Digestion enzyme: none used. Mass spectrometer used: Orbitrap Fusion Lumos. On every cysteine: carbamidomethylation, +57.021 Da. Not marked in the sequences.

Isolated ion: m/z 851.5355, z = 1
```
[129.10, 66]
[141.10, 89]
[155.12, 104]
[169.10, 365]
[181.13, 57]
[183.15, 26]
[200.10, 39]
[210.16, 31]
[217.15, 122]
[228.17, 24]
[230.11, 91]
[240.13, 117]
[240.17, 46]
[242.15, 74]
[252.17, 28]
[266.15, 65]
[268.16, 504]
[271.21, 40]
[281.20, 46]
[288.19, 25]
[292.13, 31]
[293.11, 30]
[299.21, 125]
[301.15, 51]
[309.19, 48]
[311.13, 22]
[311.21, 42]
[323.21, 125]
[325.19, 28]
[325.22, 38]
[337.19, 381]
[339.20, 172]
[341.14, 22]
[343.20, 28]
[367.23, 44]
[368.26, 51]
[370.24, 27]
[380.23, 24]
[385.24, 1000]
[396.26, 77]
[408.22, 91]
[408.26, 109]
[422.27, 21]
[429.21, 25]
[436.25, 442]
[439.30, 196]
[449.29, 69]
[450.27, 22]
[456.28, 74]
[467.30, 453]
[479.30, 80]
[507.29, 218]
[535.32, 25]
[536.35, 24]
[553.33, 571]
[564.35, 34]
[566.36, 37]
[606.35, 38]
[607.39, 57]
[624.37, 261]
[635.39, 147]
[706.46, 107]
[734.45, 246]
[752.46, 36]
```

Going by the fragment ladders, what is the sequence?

A precursor at m/z 851.5355 with charge 1+ means a neutral mass of 850.528 Da.

y ions: C-terminus first, starting mass water plus a proton (19.018):
y2 217.15: +198.13 = a mass that would fit V + V
y3 288.19: +71.04 = A
y4 385.24: +97.05 = P
y5 456.28: +71.04 = A
y6 553.33: +97.05 = P
y7 624.37: +71.04 = A
From the last y ion up to MH+: 227.17 = possibly K + V (order not shown)

In the b series, reading runs from the N-terminus and begins at a proton (1.007):
b2 228.17: +227.16 = possibly K + V (order not shown)
b3 299.21: +71.04 = A
b4 396.26: +97.05 = P
b5 467.30: +71.04 = A
b6 564.35: +97.05 = P
b7 635.39: +71.04 = A
b8 734.45: +99.06 = V
End of the b ladder to MH+ - H2O: 99.07 = V

What the steps support is [227.16]APAPAVV; they leave the rest open.

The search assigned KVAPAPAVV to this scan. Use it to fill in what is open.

Gap 227.16 -> KV (227.163)
Total: 850.528 Da calculated, 850.528 Da from the precursor.

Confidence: 99%
Peak labels: {"y2": 217.15, "y3": 288.19, "y4": 385.24, "y5": 456.28, "y6": 553.33, "y7": 624.37, "b2": 228.17, "b3": 299.21, "b4": 396.26, "b5": 467.30, "b6": 564.35, "b7": 635.39, "b8": 734.45, "y4-H2O": 367.23, "b5-H2O": 449.29, "b5-NH3": 450.27, "a3": 271.21, "a4": 368.26, "a5": 439.30, "a6": 536.35, "a7": 607.39, "a8": 706.46, "internal-AP-CO": 141.10, "internal-AP": 169.10, "internal-APA": 240.13, "internal-PAP": 266.15, "internal-VAP": 268.16, "internal-APAP": 337.19, "internal-VAPA": 339.20, "internal-PAPAV": 436.25}